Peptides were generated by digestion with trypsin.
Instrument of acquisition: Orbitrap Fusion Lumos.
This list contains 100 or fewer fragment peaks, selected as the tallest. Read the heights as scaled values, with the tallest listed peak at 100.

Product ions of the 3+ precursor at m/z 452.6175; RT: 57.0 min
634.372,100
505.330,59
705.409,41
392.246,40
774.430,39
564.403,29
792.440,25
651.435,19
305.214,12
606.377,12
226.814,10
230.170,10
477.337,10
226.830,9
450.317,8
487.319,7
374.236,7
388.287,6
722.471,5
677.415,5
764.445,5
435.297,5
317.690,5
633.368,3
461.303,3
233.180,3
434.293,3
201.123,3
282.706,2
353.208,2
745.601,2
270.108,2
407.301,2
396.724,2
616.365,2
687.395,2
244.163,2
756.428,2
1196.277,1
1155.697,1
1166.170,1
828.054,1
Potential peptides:
  (+304.21)-SLEASIK(+304.21) 95%
Modifications: a TMTpro tag on the N-terminus and a TMTpro tag on K7 | Backbone bonds with an ion: 5 of 6 | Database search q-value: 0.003 | Neutral mass: 1354.831 Da | Order not fixed by the main ion series: I6-K7
Annotated peaks: SI internal at 201.12; y2^2 at 282.71; whole tag at 305.21; b1 at 392.25; y1-NH3 at 434.29; a2 at 477.34; b2-H2O at 487.32; b2 at 505.33; y2 at 564.40; a3 at 606.38; b3-H2O at 616.37; b3 at 634.37; y3 at 651.44; a4 at 677.42; b4-H2O at 687.40; b4 at 705.41; y4 at 722.47; a5 at 764.45; b5-H2O at 774.43; b5 at 792.44